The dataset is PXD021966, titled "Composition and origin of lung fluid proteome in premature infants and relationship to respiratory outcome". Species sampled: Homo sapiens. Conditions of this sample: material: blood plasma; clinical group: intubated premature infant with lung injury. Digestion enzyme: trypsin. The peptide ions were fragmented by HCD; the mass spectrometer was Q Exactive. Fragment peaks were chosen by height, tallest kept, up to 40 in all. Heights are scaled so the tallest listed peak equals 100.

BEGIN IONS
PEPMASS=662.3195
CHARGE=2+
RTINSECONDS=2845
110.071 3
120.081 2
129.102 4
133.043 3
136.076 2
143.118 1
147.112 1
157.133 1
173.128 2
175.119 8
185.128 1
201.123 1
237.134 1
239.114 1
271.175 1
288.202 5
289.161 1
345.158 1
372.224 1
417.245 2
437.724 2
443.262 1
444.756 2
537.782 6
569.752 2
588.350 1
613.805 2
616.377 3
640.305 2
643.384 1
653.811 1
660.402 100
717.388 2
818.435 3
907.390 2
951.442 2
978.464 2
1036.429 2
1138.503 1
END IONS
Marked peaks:
y1 +R: 175.119
y2 +L: 288.202
y3 +E: 417.245
b2 +TH: 239.114
b8: 907.390
b9 +E: 1036.429
y2-NH3: 271.175
immonium H: 110.071
immonium Y: 136.076
Assignment: THLAPYSDELR plus a sodium ion in place of a proton (+21.982 Da), site not determined - uncertain, 40%
Measured neutral mass: 1322.624 Da